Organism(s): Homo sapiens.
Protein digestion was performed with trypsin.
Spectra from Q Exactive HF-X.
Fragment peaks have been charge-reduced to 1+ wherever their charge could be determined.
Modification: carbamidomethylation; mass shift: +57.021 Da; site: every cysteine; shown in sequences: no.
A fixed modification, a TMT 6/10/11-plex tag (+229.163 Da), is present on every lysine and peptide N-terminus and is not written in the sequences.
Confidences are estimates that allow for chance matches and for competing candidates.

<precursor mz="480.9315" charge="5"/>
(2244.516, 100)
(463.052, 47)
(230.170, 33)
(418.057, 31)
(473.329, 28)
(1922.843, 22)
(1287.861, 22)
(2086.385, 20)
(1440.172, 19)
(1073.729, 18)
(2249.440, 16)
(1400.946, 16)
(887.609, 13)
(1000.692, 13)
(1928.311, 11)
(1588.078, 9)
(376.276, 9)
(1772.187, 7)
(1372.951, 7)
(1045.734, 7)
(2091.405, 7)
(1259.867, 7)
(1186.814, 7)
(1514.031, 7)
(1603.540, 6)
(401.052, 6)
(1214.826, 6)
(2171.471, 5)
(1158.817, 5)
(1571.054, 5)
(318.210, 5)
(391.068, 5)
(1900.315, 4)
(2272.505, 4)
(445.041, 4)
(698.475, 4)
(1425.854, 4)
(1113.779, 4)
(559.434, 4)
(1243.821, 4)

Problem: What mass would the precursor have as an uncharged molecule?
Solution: 2399.621 Da, obtained as 5 × (m/z − 1.00728).

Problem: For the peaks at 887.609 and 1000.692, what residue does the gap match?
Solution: A gap of 113.083 fits leucine or isoleucine (L/I), residue mass 113.084.

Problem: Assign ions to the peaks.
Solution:
* 376.276 = y1 +K
* 473.329 = y2 +P
* 887.609 = y4 +GK
* 1000.692 = y5 +L
* 1113.779 = y6 +L
* 1214.826 = y7 +T
* 1073.729 = b3 +KKE
* 1186.814 = b4 +L
* 1287.861 = b5 +T
* 1400.946 = b6 +L
* 1514.031 = b7 +L
* 1571.054 = b8 +G
* 1928.311 = b9 +K
* 559.434 = a1
* 1045.734 = a3
* 1158.817 = a4
* 1259.867 = a5
* 1372.951 = a6
* 1900.315 = a9
* 230.170 = intact tag

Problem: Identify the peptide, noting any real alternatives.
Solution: KKELTLLGKPK
Confidence: confident, 99%
Other contenders: nothing close